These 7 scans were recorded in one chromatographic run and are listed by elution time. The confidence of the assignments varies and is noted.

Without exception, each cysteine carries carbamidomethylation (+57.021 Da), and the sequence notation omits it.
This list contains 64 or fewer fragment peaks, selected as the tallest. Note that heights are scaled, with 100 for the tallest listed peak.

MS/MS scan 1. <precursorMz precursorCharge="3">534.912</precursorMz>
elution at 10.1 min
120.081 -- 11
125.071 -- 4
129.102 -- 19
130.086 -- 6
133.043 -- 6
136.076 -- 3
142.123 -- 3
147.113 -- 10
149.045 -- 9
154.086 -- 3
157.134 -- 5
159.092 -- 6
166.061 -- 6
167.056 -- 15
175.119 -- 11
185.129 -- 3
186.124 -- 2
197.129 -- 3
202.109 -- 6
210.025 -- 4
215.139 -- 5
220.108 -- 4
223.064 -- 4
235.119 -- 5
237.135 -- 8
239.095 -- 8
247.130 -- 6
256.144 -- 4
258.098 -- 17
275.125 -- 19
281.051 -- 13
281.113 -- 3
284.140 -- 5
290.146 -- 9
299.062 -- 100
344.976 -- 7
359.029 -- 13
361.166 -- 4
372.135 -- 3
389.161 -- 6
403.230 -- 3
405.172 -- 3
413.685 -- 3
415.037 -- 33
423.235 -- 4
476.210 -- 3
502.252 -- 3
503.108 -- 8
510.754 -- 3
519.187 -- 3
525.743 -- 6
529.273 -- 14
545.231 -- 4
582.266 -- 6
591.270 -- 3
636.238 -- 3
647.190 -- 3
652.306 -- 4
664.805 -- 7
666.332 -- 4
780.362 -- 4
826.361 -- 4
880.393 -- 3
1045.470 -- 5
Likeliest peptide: HHPWAERPSSHDF
Chance of being right: 0.55
Fragment annotation: imm F (120.081), imm W (159.092), a_2 (247.130), b_2 (275.125), y_2 (281.113), y_11++ (664.805), y_9 (1045.470)

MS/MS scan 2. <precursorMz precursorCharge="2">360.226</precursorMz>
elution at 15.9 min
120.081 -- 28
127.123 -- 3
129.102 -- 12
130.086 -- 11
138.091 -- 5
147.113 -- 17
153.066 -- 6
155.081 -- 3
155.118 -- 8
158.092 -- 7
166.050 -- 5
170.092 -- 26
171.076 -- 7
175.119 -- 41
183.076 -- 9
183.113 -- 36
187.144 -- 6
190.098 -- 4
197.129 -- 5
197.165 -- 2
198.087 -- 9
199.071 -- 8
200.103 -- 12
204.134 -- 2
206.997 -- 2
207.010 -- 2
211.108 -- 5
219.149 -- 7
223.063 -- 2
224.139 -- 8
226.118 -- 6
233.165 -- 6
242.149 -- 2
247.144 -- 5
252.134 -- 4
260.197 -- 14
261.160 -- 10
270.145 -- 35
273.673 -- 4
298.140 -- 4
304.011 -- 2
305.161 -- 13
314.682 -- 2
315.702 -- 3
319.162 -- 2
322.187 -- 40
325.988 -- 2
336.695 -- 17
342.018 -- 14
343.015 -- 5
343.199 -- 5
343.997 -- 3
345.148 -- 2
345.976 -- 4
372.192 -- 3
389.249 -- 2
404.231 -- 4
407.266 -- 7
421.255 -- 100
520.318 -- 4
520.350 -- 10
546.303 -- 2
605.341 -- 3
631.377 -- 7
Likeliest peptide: AGAIFIK
Chance of being right: 0.85
Competing matches: GLAAFLK (prob. 0.05)
More than one peptide fits the precursor and some of the fragments.
Termini: one end was not made by the enzyme
Fragment annotation, taking the likeliest candidate: imm F (120.081), y_1-H2O (129.102), y_1-NH3 (130.086), y_1 (147.113), b_3 (200.103), y_2 (260.197), y_3 (407.266), y_4 (520.350), y_6-NH3 (631.377)

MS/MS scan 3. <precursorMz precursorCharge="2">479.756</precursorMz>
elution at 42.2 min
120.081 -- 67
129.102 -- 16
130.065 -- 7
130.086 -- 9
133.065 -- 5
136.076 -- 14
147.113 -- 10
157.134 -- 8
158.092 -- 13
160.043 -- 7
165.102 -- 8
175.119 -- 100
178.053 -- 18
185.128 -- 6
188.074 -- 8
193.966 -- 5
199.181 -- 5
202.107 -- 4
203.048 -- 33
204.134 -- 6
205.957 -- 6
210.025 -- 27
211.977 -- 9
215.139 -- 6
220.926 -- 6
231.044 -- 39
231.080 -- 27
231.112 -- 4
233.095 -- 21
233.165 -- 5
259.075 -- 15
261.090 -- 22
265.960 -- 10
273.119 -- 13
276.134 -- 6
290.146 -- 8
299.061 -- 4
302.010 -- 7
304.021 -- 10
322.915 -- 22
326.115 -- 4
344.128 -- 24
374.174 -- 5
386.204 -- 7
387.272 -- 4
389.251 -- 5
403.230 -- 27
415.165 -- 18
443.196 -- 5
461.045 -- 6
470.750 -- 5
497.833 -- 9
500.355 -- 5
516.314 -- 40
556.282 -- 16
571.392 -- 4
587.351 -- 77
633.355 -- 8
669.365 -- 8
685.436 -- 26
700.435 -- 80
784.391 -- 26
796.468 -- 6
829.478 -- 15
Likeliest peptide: M(+15.99)E(-18.01)LAILDR
Chance of being right: 0.90
Fragment annotation: LA-CO internal (157.134), y_1-NH3 (158.092), y_1 (175.119), LA internal (185.128), a_2 (231.080), b_2 (259.075), y_2-NH3 (273.119), y_2 (290.146), y_3-NH3 (386.204), y_3 (403.230), b_4 (443.196), prec-H2O++ (470.750), y_4 (516.314), b_5 (556.282), y_5 (587.351), b_6 (669.365), y_6 (700.435), b_7 (784.391)

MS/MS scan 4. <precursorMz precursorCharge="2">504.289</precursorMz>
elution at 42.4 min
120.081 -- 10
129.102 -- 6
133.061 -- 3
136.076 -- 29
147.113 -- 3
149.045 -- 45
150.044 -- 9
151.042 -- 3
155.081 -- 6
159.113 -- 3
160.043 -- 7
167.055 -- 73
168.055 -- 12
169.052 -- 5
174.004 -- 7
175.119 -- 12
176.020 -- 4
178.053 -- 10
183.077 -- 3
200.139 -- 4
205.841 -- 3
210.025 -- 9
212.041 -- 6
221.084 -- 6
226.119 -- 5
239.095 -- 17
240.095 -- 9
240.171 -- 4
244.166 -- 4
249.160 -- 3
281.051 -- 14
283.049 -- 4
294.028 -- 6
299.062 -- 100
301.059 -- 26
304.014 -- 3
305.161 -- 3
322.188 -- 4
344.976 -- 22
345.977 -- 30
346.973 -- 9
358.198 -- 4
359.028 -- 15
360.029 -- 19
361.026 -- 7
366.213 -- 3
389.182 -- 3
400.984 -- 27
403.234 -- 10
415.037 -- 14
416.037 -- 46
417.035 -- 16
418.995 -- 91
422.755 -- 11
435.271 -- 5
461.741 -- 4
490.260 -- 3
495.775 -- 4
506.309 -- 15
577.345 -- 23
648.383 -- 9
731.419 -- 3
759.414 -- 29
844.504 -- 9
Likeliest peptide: YLT(-18.01)AAAIFR
Chance of being right: 0.75
Fragment annotation: imm F (120.081), imm Y (136.076), y_1 (175.119), a_2 (249.160), y_2-NH3 (305.161), y_2 (322.188), y_7++ (366.213), y_8++ (422.755), y_3 (435.271), prec-NH3++ (495.775), y_4 (506.309), y_5 (577.345), y_6 (648.383), y_7 (731.419), y_8 (844.504)

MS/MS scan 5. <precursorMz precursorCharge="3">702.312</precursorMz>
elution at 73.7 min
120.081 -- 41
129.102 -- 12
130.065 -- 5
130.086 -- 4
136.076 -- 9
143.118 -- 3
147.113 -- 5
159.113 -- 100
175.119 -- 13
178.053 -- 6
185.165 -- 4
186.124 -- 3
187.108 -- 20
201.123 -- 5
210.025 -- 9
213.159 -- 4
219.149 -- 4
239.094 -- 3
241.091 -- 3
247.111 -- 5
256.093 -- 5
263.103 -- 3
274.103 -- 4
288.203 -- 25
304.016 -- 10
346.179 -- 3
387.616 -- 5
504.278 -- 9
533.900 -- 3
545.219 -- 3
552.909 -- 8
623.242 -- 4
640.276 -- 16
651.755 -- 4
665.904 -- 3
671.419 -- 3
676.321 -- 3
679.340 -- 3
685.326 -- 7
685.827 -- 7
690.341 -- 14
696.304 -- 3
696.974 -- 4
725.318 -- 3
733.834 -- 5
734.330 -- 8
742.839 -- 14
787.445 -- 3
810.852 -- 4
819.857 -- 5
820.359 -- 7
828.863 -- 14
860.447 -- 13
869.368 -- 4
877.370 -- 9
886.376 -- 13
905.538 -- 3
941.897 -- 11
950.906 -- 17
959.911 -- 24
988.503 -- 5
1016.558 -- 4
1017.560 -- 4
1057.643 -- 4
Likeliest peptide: SVFDGDDLMVQGLGESELR and a calcium ion in place of two protons (+37.947 Da), position not fixed by the fragments
Chance of being right: 0.90
Fragment annotation: imm F (120.081), a_2 (159.113), y_1 (175.119), b_2 (187.108), GES-H2O internal (256.093), FD internal (263.103), GES internal (274.103), y_2 (288.203), y_4 (504.278), y_17+++ (640.276), y_6 (690.341), prec-H2O+++ (696.304), y_13-H2O++ (733.834), y_13-NH3++ (734.330), y_13++ (742.839), y_15-H2O++ (819.857), y_15-H2O++ isotope (820.359), y_15++ (828.863), y_8 (860.447), y_16-H2O++ (877.370), y_16++ (886.376), y_17-H2O++ (950.906), y_17++ (959.911), y_9 (988.503)

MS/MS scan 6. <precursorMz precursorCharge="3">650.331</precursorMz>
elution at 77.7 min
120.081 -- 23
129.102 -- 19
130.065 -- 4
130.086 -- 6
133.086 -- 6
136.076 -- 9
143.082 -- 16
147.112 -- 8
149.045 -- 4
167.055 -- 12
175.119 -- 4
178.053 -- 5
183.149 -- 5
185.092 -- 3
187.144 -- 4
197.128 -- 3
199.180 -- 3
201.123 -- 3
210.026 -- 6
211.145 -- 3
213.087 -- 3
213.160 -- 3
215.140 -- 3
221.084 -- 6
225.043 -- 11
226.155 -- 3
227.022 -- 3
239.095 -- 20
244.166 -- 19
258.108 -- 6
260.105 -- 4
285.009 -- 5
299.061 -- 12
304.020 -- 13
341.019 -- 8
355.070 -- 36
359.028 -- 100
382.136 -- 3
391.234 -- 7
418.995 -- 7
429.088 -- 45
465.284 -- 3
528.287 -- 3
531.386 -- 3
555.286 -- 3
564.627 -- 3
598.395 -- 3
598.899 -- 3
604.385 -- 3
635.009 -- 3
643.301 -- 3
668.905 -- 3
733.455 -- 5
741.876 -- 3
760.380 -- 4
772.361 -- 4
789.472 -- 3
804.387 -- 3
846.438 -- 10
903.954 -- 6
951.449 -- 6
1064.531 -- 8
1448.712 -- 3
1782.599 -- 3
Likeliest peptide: unidentified

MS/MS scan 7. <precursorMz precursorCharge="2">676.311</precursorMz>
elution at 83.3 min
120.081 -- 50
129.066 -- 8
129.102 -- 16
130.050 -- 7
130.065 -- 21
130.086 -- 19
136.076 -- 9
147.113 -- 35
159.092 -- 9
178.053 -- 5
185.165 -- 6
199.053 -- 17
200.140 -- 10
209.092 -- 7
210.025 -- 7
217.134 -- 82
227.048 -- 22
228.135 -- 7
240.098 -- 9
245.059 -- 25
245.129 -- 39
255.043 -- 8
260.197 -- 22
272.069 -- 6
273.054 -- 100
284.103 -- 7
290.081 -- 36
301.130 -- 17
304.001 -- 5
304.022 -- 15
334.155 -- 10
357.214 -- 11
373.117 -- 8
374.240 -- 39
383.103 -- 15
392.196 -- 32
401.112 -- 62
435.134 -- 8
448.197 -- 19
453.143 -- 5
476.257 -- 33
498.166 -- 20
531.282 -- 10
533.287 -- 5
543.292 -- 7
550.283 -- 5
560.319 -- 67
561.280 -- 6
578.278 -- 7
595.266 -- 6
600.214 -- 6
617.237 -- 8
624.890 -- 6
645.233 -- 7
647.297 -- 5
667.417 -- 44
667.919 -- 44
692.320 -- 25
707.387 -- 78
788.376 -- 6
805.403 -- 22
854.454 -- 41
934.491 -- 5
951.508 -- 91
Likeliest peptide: CEQ(-17.03)PFFWNIK
Chance of being right: 0.75
Fragment annotation: imm F (120.081), y_1-H2O (129.102), y_1-NH3 (130.086), y_1 (147.113), imm W (159.092), NI-CO internal (200.140), Q(-17.03)P internal (209.092), PF-CO internal (217.134), NI internal (228.135), PF internal (245.129), y_2 (260.197), b_2-H2O (272.069), b_2 (290.081), WN internal (301.130), FW internal (334.155), y_3-NH3 (357.214), a_3 (373.117), y_3 (374.240), b_3-H2O (383.103), PFF internal (392.196), b_3 (401.112), FWN internal (448.197), y_7++ (476.257), b_4 (498.166), y_4-NH3 (543.292), y_4 (560.319), FWNI internal (561.280), PFFW internal (578.278), FFWN internal (595.266), a_5 (617.237), b_5 (645.233), PFFWN internal (692.320), y_5 (707.387), PFFWNI internal (805.403), y_6 (854.454), y_7 (951.508)

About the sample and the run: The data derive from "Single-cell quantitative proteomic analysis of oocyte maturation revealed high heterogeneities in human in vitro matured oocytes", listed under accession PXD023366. The sample analysed here came from Homo sapiens. Sample details: material: oocyte (single cell); time: metaphase II; treatment: in vitro maturation. Cleavage enzyme: trypsin. Mass spectrometer Q Exactive HF, fragmentation HCD.